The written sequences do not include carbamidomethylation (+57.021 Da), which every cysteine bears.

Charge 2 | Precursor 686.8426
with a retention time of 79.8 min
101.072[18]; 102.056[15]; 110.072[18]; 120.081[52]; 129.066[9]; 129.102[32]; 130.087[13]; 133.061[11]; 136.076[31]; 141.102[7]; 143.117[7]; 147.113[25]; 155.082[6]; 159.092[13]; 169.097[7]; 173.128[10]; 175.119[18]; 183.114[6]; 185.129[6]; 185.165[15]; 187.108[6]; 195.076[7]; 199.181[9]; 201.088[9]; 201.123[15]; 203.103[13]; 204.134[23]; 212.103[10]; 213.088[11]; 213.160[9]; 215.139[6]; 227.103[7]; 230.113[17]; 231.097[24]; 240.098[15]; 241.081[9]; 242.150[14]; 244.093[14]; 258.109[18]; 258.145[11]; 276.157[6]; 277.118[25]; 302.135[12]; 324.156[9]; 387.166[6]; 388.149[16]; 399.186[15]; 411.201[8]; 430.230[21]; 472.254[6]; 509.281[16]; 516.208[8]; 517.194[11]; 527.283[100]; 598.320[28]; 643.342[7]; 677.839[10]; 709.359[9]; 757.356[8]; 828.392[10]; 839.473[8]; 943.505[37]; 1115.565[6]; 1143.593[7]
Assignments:
147.113  y1 +K
204.134  y2 +G
430.230  y4 +PE
527.283  y5 +P
598.320  y6 +A
1115.565  y10
258.109  b2 +QE
129.102  y1-H2O
130.087  y1-NH3
187.108  y2-NH3
709.359  y7-NH3
240.098  b2-H2O
241.081  b2-NH3
387.166  b3-H2O
388.149  b3-NH3
516.208  b4-H2O
517.194  b4-NH3
757.356  b6-H2O
828.392  b7-H2O
101.072  a1
230.113  a2
677.839  parent-H2O^2
141.102  internal AP-CO
169.097  internal AP
227.103  internal PE
242.150  internal LQ
277.118  internal EF
324.156  internal PPE
102.056  imm(E)
120.081  imm(F)
Rank 1: QEFELQAPPEGK 99%
Modifications: none | Molecular formula: C61H93N15O21 | Calculated monoisotopic mass: 1371.6670 Da | Precursor mass error: +2.6 ppm | Share of listed intensity explained: 57% | Cleavages seen: 6 of 11 | Organism: Caenorhabditis elegans | Measured neutral mass: 1371.671 Da

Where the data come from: The study covers Caenorhabditis elegans and Homo sapiens. The proteins were cleaved with trypsin. Instrument = Q Exactive HF; fragmentation = HCD.